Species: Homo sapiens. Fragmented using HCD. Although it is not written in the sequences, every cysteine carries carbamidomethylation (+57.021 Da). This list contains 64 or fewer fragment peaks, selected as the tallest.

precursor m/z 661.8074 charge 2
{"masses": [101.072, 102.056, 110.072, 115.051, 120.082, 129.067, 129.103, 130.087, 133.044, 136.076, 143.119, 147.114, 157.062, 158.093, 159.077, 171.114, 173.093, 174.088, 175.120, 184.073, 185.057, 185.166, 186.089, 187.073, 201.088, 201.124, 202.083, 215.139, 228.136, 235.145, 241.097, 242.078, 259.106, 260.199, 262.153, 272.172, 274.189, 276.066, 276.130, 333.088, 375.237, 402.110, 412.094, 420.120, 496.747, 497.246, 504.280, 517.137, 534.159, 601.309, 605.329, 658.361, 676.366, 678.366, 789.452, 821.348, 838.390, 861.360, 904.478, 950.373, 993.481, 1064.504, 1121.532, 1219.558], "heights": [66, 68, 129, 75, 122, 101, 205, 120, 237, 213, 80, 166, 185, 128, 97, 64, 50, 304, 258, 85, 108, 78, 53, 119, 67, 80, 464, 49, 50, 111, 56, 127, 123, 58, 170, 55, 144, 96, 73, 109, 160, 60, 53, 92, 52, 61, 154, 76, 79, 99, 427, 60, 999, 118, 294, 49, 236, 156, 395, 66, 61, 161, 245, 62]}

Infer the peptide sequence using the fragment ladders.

The precursor m/z of 661.8074 at charge 2+ translates to a neutral mass of 1321.600 Da.

y ladder (C-terminus first), start = water + proton (19.018):
y1 175.120: +156.102 = R
y2 262.153: +87.033 = S
y3 375.237: +113.084 = L/I
y4 504.280: +129.043 = E
y5 605.329: +101.049 = T
y6 676.366: +71.037 = A
y7 789.452: +113.086 = L/I
y8 904.478: +115.026 = D
y9 1064.504: +160.026 = C(+57.02)
y10 1121.532: +57.028 = G
Last y ion to MH+: 201.08 = a gap that could be N + S

The b ladder begins at 1.007 (a proton) and is read from the N-terminus:
b2 202.083: +201.076 = a gap that could be N + S
b3 259.106: +57.023 = G
b5 534.159: +275.053 = a gap that could be C(+57.02) + D

Result: [gap 201.076]GCDLATELSR, incomplete where a mass is shown. Any L could be I.

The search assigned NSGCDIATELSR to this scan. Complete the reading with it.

The gap of 201.076 is NS, calculated 201.075.
Whole peptide: calculated 1321.593 Da, measured 1321.600.

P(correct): 0.99
Fragment ions: imm(E) at 102.056 | imm(C(cam)) at 133.044 | y_1-NH3 at 158.093 | internal AT at 173.093 | a_2 at 174.088 | y_1 at 175.120 | b_2-H2O at 184.073 | b_2-NH3 at 185.057 | internal LS at 201.124 | b_2 at 202.083 | b_3-H2O at 241.097 | b_3-NH3 at 242.078 | b_3 at 259.106 | y_2 at 262.153 | internal CD at 276.066 | internal GCD at 333.088 | y_3 at 375.237 | b_4-NH3 at 402.110 | internal SGCD at 420.120 | y_4 at 504.280 | b_5-NH3 at 517.137 | b_5 at 534.159 | y_5 at 605.329 | y_6-H2O at 658.361 | y_6 at 676.366 | y_7 at 789.452 | y_8 at 904.478 | y_9 at 1064.504 | y_10 at 1121.532